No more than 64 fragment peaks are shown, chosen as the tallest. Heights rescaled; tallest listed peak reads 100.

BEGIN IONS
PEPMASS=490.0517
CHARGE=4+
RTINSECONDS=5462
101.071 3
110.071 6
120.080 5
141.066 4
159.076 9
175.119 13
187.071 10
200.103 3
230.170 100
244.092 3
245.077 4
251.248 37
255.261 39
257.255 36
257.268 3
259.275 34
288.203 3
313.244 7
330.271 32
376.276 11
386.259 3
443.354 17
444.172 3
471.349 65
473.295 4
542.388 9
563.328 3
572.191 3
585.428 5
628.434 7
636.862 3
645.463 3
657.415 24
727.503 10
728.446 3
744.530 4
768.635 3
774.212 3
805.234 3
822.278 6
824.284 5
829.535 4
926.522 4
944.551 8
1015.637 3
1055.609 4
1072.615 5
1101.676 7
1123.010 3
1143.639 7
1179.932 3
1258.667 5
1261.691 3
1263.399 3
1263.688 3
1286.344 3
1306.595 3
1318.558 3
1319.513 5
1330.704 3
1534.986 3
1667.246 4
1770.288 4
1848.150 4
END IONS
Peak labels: 175.119 [y(1)] | 288.203 [y(2)] | 645.463 [y(3)] | 744.530 [y(4)] | 1101.676 [y(7)] | 471.349 [b(2)] | 542.388 [b(3)] | 657.415 [b(4)] | 728.446 [b(5)] | 628.434 [y(3)-NH3] | 727.503 [y(4)-NH3] | 330.271 [a(1)] | 443.354 [a(2)] | 444.172 [internal AQDE] | 101.071 [Imm-Q] | 230.170 [cleaved tag]
Shortlist: {"K(tmt)LADAQDEIVK(tmt)LR": 0.98}
Modifications: a TMT 6/10/11-plex tag on K1 and a TMT 6/10/11-plex tag on K11; Formula: C81[13C]8H155N21[15N]2O25; Monoisotopic mass: 1956.1774 Da; Precursor mass error: +0.2 ppm; Cleavages seen: 9 of 12; Protein's organism: Mytilus galloprovincialis; Order taken from the database: K1-L2, D7-I9

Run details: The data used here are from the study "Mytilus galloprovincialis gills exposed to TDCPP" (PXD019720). Sample organism: Mytilus galloprovincialis. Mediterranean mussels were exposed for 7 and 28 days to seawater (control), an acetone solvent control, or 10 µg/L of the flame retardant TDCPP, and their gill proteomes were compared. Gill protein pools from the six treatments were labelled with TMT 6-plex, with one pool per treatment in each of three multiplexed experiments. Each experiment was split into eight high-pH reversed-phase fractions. Sample conditions: run type: fraction series; material: gills; mixed conditions: control, solvent control (acetone) and TDCPP 10 µg/L at 7 and 28 days; extract: high pH reversed-phase peptide fraction; fraction: fraction 4. Protein digestion was performed with trypsin. Mass spectrometer: LTQ Orbitrap Elite.